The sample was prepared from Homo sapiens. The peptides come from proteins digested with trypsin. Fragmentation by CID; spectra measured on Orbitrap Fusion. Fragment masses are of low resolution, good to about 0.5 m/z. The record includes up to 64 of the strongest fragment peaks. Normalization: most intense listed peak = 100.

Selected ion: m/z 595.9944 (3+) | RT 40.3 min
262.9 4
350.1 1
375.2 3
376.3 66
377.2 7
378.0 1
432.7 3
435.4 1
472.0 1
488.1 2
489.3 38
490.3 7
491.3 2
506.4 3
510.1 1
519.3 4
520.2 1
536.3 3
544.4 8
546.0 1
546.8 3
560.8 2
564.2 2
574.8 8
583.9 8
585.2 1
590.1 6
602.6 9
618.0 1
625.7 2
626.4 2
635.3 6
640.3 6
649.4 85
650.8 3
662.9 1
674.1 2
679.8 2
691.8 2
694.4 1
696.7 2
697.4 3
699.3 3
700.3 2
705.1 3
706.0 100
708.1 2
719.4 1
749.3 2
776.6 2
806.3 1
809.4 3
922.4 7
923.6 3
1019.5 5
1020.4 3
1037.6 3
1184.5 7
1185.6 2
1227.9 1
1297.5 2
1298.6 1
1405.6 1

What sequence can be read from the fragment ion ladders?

Since the precursor at m/z 595.9944 has charge 3+, its neutral mass is 1784.961 Da.

y series read C-terminus first; origin at water plus a proton (19.018):
y1 376.3: +357.3 = K(+229.16)
y2 489.3: +113.0 = L/I
y3 602.6: +113.3 = L/I
Delta mass, final y ion to intact peptide (MH+): 1183.4 = an unresolved gap

Series: b; read from: N-terminus; start: a proton (1.007):
b1 377.2: +376.2 = F with the terminal +229.16
b2 506.4: +129.2 = E
b4 694.4: +188.0 = a gap consistent with G + M, or S + T
b5 809.4: +115.0 = D
b6 922.4: +113.0 = L/I
b7 1037.6: +115.2 = D
b8 1184.5: +146.9 = maybe F, or M(+15.99)
What remains between the final b ion and the whole peptide (MH+, less water)? 583.5 = an unresolved gap

Together the steps give [+229.1629]-FE[gap 188.0]DLD[gap 146.9]LLK[+229.1629], with each open stretch written as its mass. L stands for leucine or isoleucine, which have the same mass.

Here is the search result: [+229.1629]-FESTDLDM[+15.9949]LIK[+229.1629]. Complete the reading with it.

ST weighs 188.080, for the gap of 188.0.
M[+15.9949] weighs 147.035, for the gap of 146.9.
Total: 1784.964 Da calculated, 1784.961 Da from the precursor.

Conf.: 99%
Ion assignments: y4++ at 375.2, y1 at 376.3, b1 at 377.2, y5++ at 432.7, y2 at 489.3, y2 13C at 490.3, b2 at 506.4, b7++ at 519.3, y7++ at 546.8, b8-H2O++ at 583.9, prec-H2O+++ at 590.1, y3 at 602.6, b9-H2O++ at 640.3, b9++ at 649.4, b4 at 694.4, b10++ at 706.0, b5 at 809.4, b6 at 922.4, b6 13C at 923.6, b7-H2O at 1019.5, b7-H2O 13C at 1020.4, b7 at 1037.6, b8 at 1184.5, b8 13C at 1185.6